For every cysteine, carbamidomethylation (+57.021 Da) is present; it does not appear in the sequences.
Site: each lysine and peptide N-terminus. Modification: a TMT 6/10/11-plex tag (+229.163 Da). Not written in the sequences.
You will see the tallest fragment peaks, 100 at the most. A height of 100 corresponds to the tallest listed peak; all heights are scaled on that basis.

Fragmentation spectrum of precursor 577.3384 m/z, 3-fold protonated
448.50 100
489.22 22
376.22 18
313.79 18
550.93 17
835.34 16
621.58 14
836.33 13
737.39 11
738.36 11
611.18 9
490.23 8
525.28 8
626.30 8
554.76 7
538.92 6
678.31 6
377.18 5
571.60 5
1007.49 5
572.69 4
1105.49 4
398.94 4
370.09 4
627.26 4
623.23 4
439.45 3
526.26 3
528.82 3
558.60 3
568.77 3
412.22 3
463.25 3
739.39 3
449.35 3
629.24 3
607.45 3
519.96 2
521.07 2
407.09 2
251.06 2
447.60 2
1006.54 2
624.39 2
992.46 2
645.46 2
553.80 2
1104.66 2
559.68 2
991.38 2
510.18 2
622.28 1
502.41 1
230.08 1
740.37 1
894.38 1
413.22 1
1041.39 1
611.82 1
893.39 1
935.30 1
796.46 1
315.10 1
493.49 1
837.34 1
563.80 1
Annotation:
- y1, 376.22
- y2, 489.22
- y3, 626.30
- y3++, 313.79
- y5++, 398.94
- y6++, 448.50
- y9++, 611.18
- b3, 623.23
- b5, 835.34
- b9++, 621.58
- b2-H3PO4, 412.22
- b3-H3PO4, 525.28
- b5-H3PO4, 737.39
- b8-H3PO4, 1006.54
- y1 isotope, 377.18
- y2 isotope, 490.23
- b3-H3PO4 isotope, 526.26
- b3 isotope, 624.39
- y3 isotope, 627.26
Leading candidate: IS(ph)IPDVGLHLK 99%
Precursor mass error: -0.7 ppm
Explained intensity: 64%
Backbone bonds with an ion: 7 of 10
Source protein: Neuroblast differentiation-associated protein AHNAK (AHNAK, Q09666)
Protein positions: 1451-1461
Order not fixed by the main ion series: I1-S2, P4-D5, G7-L8

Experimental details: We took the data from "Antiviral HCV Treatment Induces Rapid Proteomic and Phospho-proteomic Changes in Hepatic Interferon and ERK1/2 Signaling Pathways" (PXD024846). The biological material was derived from Homo sapiens. The sample: material: liver biopsy; clinical group: chronic hepatitis C virus infection; treatment: before and after direct-acting antiviral therapy mixed in TMT plex. The instrument in this experiment was Orbitrap Fusion. Fragment m/z values are accurate only to about 0.5.